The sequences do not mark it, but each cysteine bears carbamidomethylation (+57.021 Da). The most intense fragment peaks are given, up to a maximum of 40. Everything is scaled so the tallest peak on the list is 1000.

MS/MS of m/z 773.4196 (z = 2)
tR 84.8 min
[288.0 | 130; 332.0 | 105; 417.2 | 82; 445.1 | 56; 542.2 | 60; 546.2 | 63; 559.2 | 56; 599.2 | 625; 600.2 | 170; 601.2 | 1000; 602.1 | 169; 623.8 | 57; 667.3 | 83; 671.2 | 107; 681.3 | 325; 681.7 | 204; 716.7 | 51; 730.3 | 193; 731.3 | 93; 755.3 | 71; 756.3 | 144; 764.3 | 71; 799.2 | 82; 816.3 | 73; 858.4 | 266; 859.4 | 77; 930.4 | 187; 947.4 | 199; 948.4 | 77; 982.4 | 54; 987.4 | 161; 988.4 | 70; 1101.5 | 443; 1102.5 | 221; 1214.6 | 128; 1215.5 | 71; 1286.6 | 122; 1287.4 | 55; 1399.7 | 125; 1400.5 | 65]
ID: IAFINEQMPEIIK [secure]
Chemical formula: C71H116N16O20S
Monoisotopic mass: 1544.8273 Da
Mass error: -1.7 ppm
Bonds covered: 10 of 12
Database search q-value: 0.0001
Ions assigned:
[288.0 | 130 (?); 332.0 | 105 (b3); 417.2 | 82 (a4); 445.1 | 56 (b4); 542.2 | 60 (b5-NH3); 546.2 | 63 (?); 559.2 | 56 (b5); 599.2 | 625 (y5); 600.2 | 170 (y5 isotope); 601.2 | 1000 (?); 602.1 | 169 (?); 623.8 | 57 (?); 667.3 | 83 (?); 671.2 | 107 (b6-NH3); 681.3 | 325 (y11++); 681.7 | 204 (?); 716.7 | 51 (y12++); 730.3 | 193 (y6); 731.3 | 93 (y6 isotope); 755.3 | 71 (?); 756.3 | 144 (?); 764.3 | 71 (parent-H2O++); 799.2 | 82 (?); 816.3 | 73 (b7); 858.4 | 266 (y7); 859.4 | 77 (y7 isotope); 930.4 | 187 (b8-NH3); 947.4 | 199 (b8); 948.4 | 77 (b8 isotope); 982.4 | 54 (?); 987.4 | 161 (y8); 988.4 | 70 (y8 isotope); 1101.5 | 443 (y9); 1102.5 | 221 (y9 isotope); 1214.6 | 128 (y10); 1215.5 | 71 (y10 isotope); 1286.6 | 122 (b11); 1287.4 | 55 (b11 isotope); 1399.7 | 125 (b12); 1400.5 | 65 (?)]

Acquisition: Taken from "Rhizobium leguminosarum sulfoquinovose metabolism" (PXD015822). Biological source: Rhizobium cf. leguminosarum. The sample: material: whole cell lysate; treatment: sulfoquinovose. Protein cleavage by trypsin. Instrument used: LTQ Orbitrap Elite. Fragmentation used: CID. The fragment scans are low resolution (about ±0.5 m/z).